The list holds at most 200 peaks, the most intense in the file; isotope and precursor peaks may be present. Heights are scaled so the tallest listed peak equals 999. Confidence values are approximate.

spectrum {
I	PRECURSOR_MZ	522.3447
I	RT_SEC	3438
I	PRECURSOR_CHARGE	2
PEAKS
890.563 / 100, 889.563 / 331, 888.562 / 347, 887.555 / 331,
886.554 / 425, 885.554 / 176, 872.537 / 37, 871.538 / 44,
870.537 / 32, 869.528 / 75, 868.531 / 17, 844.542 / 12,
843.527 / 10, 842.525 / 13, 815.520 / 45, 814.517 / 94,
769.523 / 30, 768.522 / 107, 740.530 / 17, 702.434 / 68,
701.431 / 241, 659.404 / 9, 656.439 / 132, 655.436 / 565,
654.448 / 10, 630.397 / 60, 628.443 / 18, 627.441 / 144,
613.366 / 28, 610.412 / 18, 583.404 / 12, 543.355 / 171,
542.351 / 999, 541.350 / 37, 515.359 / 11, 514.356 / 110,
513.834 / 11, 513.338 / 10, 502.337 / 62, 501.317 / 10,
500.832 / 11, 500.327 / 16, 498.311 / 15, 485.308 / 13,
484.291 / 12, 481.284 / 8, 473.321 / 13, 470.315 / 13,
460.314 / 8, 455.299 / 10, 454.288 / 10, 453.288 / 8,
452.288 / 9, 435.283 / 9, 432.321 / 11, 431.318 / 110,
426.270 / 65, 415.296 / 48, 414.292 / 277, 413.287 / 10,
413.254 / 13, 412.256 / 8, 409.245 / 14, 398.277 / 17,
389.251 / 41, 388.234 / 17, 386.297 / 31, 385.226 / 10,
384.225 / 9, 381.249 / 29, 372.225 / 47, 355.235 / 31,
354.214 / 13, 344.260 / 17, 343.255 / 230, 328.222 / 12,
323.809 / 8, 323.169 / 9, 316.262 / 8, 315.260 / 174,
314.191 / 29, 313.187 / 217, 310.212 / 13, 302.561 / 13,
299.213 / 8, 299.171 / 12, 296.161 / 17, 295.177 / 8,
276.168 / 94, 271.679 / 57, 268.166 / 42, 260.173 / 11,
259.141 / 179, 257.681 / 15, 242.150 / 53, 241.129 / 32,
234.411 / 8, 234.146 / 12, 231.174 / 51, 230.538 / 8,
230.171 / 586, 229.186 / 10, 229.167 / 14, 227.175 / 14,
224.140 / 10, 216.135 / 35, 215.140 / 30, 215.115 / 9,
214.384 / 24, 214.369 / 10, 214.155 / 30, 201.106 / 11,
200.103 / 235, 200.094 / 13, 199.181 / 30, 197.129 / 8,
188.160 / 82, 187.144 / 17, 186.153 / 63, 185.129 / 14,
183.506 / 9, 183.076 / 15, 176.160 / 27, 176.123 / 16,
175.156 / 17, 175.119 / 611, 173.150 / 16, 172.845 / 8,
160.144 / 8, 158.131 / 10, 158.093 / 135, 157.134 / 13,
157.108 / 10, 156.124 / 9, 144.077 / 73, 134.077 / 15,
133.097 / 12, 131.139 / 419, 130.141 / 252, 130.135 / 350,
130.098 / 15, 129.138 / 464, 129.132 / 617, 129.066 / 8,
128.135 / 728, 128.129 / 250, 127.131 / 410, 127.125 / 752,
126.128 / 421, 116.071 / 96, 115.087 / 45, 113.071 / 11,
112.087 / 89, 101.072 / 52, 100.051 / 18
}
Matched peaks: 175.119 (y1) | 276.168 (y2) | 389.251 (y3) | 502.337 (y4) | 630.397 (y5) | 701.431 (y6) | 343.255 (b1) | 414.292 (b2) | 542.351 (b3) | 655.436 (b4) | 768.522 (b5) | 157.108 (y1-H2O) | 158.093 (y1-NH3) | 259.141 (y2-NH3) | 372.225 (y3-NH3) | 485.308 (y4-NH3) | 613.366 (y5-NH3) | 315.260 (a1) | 386.297 (a2) | 514.356 (a3) | 627.441 (a4) | 740.530 (a5) | 513.338 (parent-H2O++) | 513.834 (parent-NH3++) | 187.144 (internal IT-CO) | 197.129 (internal IT-H2O) | 199.181 (internal LI-CO) | 200.103 (internal AQ) | 214.155 (internal QL-CO) | 215.140 (internal IT) | 227.175 (internal LI) | 242.150 (internal QL) | 310.212 (internal LIT-H2O) | 313.187 (internal AQL) | 328.222 (internal LIT) | 355.235 (internal QLI) | 426.270 (internal AQLI) | 101.072 (Q immonium) | 112.087 (R-NH3 immonium) | 230.171 (whole tag) | 126.128 (reporter ion) | 127.125 (reporter ion) | 127.131 (reporter ion) | 128.129 (reporter ion) | 128.135 (reporter ion) | 129.132 (reporter ion) | 129.138 (reporter ion) | 130.135 (reporter ion) | 130.141 (reporter ion) | 131.139 (reporter ion) | 176.123 (y1 13C) | 201.106 (internal AQ 13C) | 231.174 (whole tag 13C) | 314.191 (internal AQL 13C) | 316.262 (a1 13C) | 344.260 (b1 13C) | 415.296 (b2 13C) | 515.359 (a3 13C) | 543.355 (b3 13C) | 628.443 (a4 13C) | 656.439 (b4 13C) | 702.434 (y6 13C) | 769.523 (b5 13C)
Rank 1: [TMT6plex]-LAQLITR
Posterior probability: 50%
Also possible: [TMT6plex]-LAQIITR, probability 50%
These differ only by I and L, which have the same mass.

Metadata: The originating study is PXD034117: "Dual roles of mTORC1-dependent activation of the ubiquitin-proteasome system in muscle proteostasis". Sample organism: Mus musculus. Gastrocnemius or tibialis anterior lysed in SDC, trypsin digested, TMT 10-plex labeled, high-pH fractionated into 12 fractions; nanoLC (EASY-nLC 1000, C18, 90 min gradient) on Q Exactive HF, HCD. Conditions of this sample: material: skeletal muscle. Protease: trypsin. Instrument: Q Exactive HF.